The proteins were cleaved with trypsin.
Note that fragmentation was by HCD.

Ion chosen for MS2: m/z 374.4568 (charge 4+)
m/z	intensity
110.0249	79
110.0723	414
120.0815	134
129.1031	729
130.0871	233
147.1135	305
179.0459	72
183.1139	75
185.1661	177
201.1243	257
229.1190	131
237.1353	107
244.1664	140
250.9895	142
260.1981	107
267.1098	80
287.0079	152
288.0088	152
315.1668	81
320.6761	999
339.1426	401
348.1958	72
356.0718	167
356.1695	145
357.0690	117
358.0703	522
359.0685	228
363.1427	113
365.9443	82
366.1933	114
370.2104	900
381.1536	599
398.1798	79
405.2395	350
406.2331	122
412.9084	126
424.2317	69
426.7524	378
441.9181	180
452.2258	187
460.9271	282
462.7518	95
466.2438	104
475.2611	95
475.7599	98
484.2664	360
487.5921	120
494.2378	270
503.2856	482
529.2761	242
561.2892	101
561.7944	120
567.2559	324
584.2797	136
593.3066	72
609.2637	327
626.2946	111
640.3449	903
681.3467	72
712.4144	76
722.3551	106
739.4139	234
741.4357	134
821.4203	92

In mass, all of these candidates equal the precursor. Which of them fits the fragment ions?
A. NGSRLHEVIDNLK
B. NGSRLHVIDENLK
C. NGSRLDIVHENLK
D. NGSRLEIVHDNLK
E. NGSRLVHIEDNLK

Which one? C, NGSRLDIVHENLK.

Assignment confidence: firm
Peak identities: 147.1135 is y1, 260.1981 is y2, 503.2856 is y4, 640.3449 is y5, 320.6761 is y5++, 739.4139 is y6, 370.2104 is y6++, 426.7524 is y7++, 484.2664 is y8++, 412.9084 is y10+++, 441.9181 is y11+++, 460.9271 is y12+++, 561.2892 is b10++, 129.1031 is y1-H2O, 130.0871 is y1-NH3, 475.2611 is y8-H2O++, 398.1798 is b4-NH3, 626.2946 is b6-NH3, 201.1243 is internal-LD-CO, 229.1190 is internal-LD, 237.1353 is internal-VH, 267.1098 is internal-HE, 363.1427 is internal-HEN-H2O, 381.1536 is internal-HEN, 494.2378 is internal-HENL, 110.0723 is immonium H, 475.7599 is y8-H2O++ isotope, 561.7944 is b10++ isotope